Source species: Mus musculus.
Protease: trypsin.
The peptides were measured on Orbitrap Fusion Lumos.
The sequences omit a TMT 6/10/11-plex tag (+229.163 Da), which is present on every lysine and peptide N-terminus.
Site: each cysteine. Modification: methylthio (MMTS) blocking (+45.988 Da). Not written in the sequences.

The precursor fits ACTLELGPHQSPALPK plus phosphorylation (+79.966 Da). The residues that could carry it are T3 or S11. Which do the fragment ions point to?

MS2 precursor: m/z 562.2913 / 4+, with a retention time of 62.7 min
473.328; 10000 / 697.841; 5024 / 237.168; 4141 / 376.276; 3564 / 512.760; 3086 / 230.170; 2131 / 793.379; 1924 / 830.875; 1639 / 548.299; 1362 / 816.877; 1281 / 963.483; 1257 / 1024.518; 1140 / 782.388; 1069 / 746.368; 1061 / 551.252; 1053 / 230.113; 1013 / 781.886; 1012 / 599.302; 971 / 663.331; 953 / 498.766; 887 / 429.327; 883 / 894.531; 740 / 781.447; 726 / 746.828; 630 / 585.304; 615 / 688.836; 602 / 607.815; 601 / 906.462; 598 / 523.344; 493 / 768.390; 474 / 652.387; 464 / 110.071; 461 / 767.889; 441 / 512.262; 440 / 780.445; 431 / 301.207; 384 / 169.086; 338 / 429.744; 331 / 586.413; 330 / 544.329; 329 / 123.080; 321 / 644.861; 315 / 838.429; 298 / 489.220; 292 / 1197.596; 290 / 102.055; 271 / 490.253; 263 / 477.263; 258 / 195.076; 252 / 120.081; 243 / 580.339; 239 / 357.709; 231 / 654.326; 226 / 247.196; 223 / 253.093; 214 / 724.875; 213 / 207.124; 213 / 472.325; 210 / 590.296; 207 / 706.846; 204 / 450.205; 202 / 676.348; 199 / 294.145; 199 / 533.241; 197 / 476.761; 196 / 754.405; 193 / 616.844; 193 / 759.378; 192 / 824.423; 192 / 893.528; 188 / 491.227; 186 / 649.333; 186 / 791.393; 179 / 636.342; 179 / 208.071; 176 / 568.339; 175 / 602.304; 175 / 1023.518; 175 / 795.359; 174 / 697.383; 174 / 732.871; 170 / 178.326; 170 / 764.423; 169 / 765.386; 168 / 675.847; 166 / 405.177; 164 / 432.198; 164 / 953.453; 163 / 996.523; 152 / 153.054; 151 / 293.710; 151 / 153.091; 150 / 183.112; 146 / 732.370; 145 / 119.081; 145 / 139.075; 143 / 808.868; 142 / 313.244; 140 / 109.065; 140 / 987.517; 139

The ions b3 at 551.252, b5 at 793.379 and b7 at 963.483 fit S11 and not T3. It is on S11, making the peptide ACTLELGPHQS[Phospho]PALPK.

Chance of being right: 99%
Assigned peaks: 102.055 [immonium E], 110.071 [immonium H], 230.170 [intact tag], 237.168 [y2²⁺], 293.710 [y3²⁺], 301.207 [b1], 376.276 [y1], 432.198 [b2-H2O], 450.205 [b2], 473.328 [y2], 533.241 [b3-H2O], 551.252 [b3], 585.304 [y8-NH3²⁺], 586.413 [y3], 590.296 [b9-H2O²⁺], 599.302 [b9²⁺], 654.326 [b10-H2O²⁺], 663.331 [b10²⁺], 697.841 [b11-H3PO4²⁺], 746.368 [b12-H3PO4²⁺], 746.828 [b11²⁺], 765.386 [a5], 781.886 [b13-H3PO4²⁺], 782.388 [b13-H3PO4²⁺ 13C], 793.379 [b5], 795.359 [b12²⁺], 830.875 [b13²⁺], 838.429 [b14-H3PO4²⁺], 906.462 [b6], 963.483 [b7], 1197.596 [b9]